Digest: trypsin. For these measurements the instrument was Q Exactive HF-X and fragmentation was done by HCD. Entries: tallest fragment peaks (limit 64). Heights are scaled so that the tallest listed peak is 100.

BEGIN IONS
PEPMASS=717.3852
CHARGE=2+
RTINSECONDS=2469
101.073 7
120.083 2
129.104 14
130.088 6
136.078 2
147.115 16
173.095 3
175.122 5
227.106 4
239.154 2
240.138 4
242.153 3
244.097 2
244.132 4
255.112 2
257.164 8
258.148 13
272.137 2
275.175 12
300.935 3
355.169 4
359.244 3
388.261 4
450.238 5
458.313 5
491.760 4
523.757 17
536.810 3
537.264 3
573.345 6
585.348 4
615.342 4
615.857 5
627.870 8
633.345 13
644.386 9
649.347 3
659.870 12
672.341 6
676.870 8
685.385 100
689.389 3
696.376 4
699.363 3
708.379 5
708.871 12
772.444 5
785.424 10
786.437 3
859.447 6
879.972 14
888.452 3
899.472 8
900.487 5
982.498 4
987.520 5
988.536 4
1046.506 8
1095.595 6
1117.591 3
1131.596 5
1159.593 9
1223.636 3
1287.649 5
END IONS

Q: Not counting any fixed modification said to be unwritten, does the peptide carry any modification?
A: Yes, record oxidation on M9.

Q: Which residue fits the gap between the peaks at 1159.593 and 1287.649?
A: With a residue mass of 128.059, glutamine (Q) matches the gap of 128.056.

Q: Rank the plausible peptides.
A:
1. DRETGLLNM[Oxidation]IQK, 99%

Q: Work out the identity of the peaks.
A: 101.073 is imm. Q | 129.104 is y1-H2O | 130.088 is y1-NH3 | 147.115 is y1 | 255.112 is b2-NH3 | 257.164 is y2-H2O | 258.148 is y2-NH3 | 272.137 is b2 | 275.175 is y2 | 388.261 is y3 | 450.238 is b8++ | 523.757 is b9++ | 627.870 is y11-CH4SO++ | 649.347 is y5 | 659.870 is y11++ | 672.341 is b6 | 685.385 is parent-CH4SO++ | 708.379 is parent-H2O++ | 708.871 is parent-NH3++ | 785.424 is b7 | 899.472 is b8 | 1046.506 is b9 | 1095.595 is b10-CH4SO | 1131.596 is a10 | 1159.593 is b10 | 1287.649 is b11

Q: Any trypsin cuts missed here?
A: 1 (after R2).